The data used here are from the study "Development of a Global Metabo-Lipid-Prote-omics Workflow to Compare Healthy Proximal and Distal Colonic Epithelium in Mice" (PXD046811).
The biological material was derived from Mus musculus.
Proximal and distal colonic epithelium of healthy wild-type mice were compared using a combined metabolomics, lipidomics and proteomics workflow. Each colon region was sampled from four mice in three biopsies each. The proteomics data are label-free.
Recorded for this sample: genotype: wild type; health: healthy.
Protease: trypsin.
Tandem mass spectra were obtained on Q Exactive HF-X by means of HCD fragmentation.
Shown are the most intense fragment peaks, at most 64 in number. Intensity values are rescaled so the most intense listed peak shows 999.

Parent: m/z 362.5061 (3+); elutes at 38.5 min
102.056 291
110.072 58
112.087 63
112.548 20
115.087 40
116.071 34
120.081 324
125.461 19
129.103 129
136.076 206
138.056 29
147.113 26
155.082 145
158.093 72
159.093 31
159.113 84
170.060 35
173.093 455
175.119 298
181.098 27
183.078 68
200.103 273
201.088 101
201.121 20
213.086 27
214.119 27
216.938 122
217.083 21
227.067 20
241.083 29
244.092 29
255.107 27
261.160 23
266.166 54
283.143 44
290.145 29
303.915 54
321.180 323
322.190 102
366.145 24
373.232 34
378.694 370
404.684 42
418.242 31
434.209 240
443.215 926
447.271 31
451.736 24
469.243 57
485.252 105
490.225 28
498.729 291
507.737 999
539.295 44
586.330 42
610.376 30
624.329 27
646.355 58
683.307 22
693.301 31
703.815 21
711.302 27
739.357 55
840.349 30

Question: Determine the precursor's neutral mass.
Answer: It comes to 1084.496 Da, via (m/z − 1.00728) × 3.

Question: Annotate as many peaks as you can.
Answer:
- y1 +R, 175.119
- y2 +F, 322.190
- y3 +Y, 485.252
- y4^2+ +R, 321.180
- y5^2+ +D, 378.694
- y6^2+ +E, 443.215
- y7^2+ +E, 507.737
- b2 +AE, 201.088
- y1-17, 158.093
- y4-17, 624.329
- y5-17, 739.357
- y6-18^2+, 434.209
- y7-18^2+, 498.729
- b2-18, 183.078
- a2, 173.093
- imm(E), 102.056
- imm(R-17), 112.087
- imm(F), 120.081
- imm(Y), 136.076

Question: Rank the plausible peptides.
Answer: AEEDRYFR (very high)

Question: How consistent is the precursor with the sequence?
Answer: Calculation gives m/z 362.5052, hence an error of +2.5 ppm.